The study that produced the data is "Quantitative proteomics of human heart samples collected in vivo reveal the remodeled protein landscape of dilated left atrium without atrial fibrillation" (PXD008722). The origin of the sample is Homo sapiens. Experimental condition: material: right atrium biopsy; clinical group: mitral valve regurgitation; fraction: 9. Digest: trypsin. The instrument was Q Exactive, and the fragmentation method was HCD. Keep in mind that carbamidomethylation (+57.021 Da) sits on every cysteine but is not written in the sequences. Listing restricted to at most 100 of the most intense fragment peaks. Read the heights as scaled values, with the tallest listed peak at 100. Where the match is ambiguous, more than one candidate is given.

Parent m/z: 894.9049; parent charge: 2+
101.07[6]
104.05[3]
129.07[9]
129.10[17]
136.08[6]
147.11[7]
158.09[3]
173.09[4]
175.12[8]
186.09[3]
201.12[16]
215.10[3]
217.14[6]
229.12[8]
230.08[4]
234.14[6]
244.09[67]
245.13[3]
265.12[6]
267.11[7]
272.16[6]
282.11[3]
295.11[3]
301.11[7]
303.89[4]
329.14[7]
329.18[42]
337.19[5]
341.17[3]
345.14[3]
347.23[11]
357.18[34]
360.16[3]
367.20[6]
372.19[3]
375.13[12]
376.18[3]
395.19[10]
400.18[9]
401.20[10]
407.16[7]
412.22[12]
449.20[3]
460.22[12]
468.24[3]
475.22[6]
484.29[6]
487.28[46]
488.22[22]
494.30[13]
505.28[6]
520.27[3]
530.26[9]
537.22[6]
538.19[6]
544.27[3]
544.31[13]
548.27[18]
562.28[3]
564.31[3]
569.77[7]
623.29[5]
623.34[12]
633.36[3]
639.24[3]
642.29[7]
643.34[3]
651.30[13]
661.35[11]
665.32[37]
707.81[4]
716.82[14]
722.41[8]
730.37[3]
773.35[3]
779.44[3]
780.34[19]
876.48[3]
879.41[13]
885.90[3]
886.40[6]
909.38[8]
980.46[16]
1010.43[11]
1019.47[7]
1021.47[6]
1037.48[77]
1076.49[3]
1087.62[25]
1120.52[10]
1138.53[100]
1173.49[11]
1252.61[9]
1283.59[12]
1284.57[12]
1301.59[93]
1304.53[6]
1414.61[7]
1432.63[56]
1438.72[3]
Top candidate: GADIMYTGTVDCW(+15.99)RK
Est. probability: 75%
Lower-ranked matches: none in contention
Marked peaks:
y1: 147.11
y3: 505.28
y4: 665.32
y5: 780.34
y6: 879.41
y7: 980.46
y8: 1037.48
y9: 1138.53
y9 2+: 569.77
y10: 1301.59
y10 2+: 651.30
y11: 1432.63
y11 2+: 716.82
b2: 129.07
b3: 244.09
b4: 357.18
b5: 488.22
y1-H2O: 129.10
y3-H2O: 487.28
y8-H2O: 1019.47
y9-H2O: 1120.52
y10-H2O: 1283.59
y10-NH3: 1284.57
y10-H2O 2+: 642.29
y11-H2O: 1414.61
y11-H2O 2+: 707.81
a2: 101.07
a4: 329.18
a5: 460.22
p-H2O 2+: 885.90
int(TV): 201.12
int(VD): 215.10
int(IM-CO): 217.14
int(DI): 229.12
int(IM): 245.13
int(YT): 265.12
int(MY-CO): 267.11
int(MY): 295.11
int(DIM): 360.16
int(VDC): 375.13
imm(M): 104.05
imm(Y): 136.08
p-H2O 2+ M+1: 886.40